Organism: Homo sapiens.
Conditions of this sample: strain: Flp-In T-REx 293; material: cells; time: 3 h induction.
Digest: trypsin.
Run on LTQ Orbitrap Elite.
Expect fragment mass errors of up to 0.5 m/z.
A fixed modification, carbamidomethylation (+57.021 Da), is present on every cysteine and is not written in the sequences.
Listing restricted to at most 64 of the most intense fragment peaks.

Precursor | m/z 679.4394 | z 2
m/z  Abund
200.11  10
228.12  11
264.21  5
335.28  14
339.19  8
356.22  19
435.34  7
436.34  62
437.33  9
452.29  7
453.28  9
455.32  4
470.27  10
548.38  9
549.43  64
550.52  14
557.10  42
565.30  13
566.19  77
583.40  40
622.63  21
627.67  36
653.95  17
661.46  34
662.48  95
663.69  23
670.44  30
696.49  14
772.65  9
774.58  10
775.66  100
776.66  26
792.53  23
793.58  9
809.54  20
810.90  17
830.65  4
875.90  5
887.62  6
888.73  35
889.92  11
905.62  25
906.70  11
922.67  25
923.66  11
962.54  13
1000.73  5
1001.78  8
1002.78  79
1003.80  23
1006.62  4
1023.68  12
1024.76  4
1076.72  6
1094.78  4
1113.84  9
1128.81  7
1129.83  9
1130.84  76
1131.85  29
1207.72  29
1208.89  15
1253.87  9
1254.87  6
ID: NLQNLLILTAIK(+4)
Assignment confidence: 0.99
Mods: a SILAC label on K12 | Molecular formula: C62H108[2H]4N16O17 | Precursor mass error: +0.0 ppm | Matched intensity: 83% | Bond coverage: 11 of 11 | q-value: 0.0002 | Order not shown by the fragments: none
Identified fragments:
* 200.11 = a2
* 228.12 = b2
* 264.21 = y2
* 335.28 = y3
* 339.19 = b3-NH3
* 356.22 = b3
* 436.34 = y4
* 437.33 = y4 iso1
* 452.29 = b4-H2O
* 453.28 = b4-NH3
* 470.27 = b4
* 549.43 = y5
* 550.52 = y5 iso1
* 557.10 = y10-H2O++
* 565.30 = b5-H2O
* 566.19 = y10++
* 583.40 = b5
* 622.63 = y11++
* 662.48 = y6
* 670.44 = precursor-H2O++
* 696.49 = b6
* 775.66 = y7
* 776.66 = y7 iso1
* 792.53 = b7-NH3
* 793.58 = b7-NH3 iso1
* 809.54 = b7
* 888.73 = y8
* 889.92 = y8 iso1
* 905.62 = b8-NH3
* 906.70 = b8-NH3 iso1
* 922.67 = b8
* 923.66 = b8 iso1
* 1002.78 = y9
* 1003.80 = y9 iso1
* 1006.62 = b9-NH3
* 1023.68 = b9
* 1024.76 = b9 iso1
* 1076.72 = b10-H2O
* 1094.78 = b10
* 1113.84 = y10-NH3
* 1130.84 = y10
* 1131.85 = y10 iso1
* 1207.72 = b11
* 1208.89 = b11 iso1